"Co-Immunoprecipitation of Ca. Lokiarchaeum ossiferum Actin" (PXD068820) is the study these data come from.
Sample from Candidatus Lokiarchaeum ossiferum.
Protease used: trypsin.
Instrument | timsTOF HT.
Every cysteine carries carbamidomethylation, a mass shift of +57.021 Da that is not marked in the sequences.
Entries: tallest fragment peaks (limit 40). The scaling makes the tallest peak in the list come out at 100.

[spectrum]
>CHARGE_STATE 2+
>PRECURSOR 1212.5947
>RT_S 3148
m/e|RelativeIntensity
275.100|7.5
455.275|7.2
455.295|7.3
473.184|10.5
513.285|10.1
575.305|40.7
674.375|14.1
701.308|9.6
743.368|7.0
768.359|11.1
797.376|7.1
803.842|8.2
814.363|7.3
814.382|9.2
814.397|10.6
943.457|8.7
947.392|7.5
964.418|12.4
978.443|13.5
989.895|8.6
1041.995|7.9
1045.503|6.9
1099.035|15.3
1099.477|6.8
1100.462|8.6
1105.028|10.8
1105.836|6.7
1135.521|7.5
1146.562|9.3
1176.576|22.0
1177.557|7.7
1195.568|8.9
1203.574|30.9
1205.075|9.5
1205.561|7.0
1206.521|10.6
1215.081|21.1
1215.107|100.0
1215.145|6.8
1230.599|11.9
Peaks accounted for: b4 455.295 | y5 575.305 | y6 674.375 | y15-NH3++ 797.376 | b7 814.382 | y19++ 1041.995 | b10 1135.521 | y21-NH3++ 1146.562 | y11 1176.576 | prec-H2O++ 1203.574 | b11-H2O 1230.599
Matches:
1. DLIIDDEYGTISNEATVEEVAK 0.90
Calculated monoisotopic mass: 2423.1591 Da
Explained intensity: 31%
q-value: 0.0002
Protein's organism: Candidatus Lokiarchaeum
Order not shown by the fragments: D1-I3, D5-E7, Y8-T10, S12-T16, E18-K22